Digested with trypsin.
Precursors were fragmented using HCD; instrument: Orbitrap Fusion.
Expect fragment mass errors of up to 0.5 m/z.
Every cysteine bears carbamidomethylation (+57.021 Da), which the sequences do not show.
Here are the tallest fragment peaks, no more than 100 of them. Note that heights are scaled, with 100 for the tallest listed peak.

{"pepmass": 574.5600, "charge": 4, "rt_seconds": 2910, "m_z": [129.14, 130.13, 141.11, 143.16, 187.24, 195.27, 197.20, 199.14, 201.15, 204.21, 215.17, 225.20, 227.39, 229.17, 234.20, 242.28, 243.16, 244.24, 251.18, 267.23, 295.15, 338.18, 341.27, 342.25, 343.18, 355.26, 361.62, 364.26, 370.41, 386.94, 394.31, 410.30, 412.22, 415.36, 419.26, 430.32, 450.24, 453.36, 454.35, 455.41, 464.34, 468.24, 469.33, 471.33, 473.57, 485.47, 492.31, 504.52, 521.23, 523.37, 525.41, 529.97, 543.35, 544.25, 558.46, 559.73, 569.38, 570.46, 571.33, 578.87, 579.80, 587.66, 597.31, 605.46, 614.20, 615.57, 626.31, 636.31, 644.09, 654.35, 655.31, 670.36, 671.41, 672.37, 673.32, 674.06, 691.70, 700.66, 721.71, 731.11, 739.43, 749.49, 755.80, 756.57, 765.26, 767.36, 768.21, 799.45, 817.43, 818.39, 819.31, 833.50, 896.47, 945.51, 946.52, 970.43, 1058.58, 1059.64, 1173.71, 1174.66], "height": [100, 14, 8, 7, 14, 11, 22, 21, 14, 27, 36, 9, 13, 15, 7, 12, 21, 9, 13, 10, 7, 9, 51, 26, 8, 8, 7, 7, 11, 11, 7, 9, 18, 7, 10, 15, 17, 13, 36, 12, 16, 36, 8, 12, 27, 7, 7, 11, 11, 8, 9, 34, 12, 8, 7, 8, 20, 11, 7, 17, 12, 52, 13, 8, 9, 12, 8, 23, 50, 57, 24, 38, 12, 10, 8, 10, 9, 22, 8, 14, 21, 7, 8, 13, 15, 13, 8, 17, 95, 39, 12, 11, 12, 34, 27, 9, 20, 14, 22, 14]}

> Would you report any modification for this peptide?
Yes, it carries cyclisation to pyroglutamate on the N-terminus.

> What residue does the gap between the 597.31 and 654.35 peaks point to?
The spacing comes out at 57.04. That corresponds to glycine (G), residue mass 57.02.

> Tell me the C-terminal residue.
K = lysine.

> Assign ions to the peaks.
y2	204.21
y3	341.27
y4	454.35
y5	569.38
y6	670.36
y7	817.43
y8	945.51
y9	1058.58
y9^2	529.97
y10	1173.71
y10^2	587.66
y11^2	644.09
y12^2	700.66
y13^2	765.26
b2	225.20
b4	468.24
b5	597.31
b6	654.35
b7	767.36
b8	896.47
y1-H2O	129.14
y7-H2O	799.45
b4-H2O	450.24
b6-H2O	636.31
b7-H2O	749.49
b13-H2O^2	731.11
a2	197.20
a6	626.31
y4 13C	455.41
b4 13C	469.33
b6 13C	655.31
y6 13C	671.41
b7 13C	768.21
y7 13C	818.39
y9 13C	1059.64
y10 13C	1174.66

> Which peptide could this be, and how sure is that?
1) (pyro)-QIKDEGIELIDLKFTDLHGK: 99%

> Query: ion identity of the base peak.
The peak at m/z 129.14 belongs to y1-H2O, i.e. the last residue (K), charge 1+ after loss of water.